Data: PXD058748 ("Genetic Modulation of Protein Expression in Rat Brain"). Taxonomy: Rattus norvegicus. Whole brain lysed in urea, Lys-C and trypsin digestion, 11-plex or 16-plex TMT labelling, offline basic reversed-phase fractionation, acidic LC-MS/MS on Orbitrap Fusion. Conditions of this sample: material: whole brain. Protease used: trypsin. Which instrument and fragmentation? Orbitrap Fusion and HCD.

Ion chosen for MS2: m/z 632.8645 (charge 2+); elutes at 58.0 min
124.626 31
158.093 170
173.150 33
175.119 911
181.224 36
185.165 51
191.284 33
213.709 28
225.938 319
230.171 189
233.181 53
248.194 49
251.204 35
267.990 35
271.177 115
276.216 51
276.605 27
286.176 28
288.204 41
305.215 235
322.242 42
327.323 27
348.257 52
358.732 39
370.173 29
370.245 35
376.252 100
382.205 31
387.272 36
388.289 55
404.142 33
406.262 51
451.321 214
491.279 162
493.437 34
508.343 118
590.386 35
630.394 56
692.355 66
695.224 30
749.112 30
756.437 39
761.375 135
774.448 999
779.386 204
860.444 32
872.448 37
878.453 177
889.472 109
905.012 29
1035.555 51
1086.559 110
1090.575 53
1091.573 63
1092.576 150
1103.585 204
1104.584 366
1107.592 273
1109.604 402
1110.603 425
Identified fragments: 175.119 y(1) +R, 288.204 y(2) +L, 387.272 y(3) +V, 630.394 y(6) +GSV, 774.448 y(8) +GS, 889.472 y(9) +D, 376.252 b(1) +(tmtpro)-A, 491.279 b(2) +D, 692.355 b(5) +GSG, 779.386 b(6) +S, 878.453 b(7) +V, 158.093 y(1)-NH3, 271.177 y(2)-NH3, 370.245 y(3)-NH3, 756.437 y(8)-H2O, 872.448 y(9)-NH3, 761.375 b(6)-H2O, 860.444 b(7)-H2O, 348.257 a(1), 286.176 internal-SVV, 305.215 tag ion
Assignment: (tmtpro)-ADGSGSVVLR [99%]
Modifications: a TMTpro tag on the N-terminus
Monoisotopic mass: 1263.7108 Da
Mass error: +2.9 ppm
Protein's organism: Rattus norvegicus
Precursor neutral mass: 1263.714 Da
Residues whose order the peaks leave open: G3-S4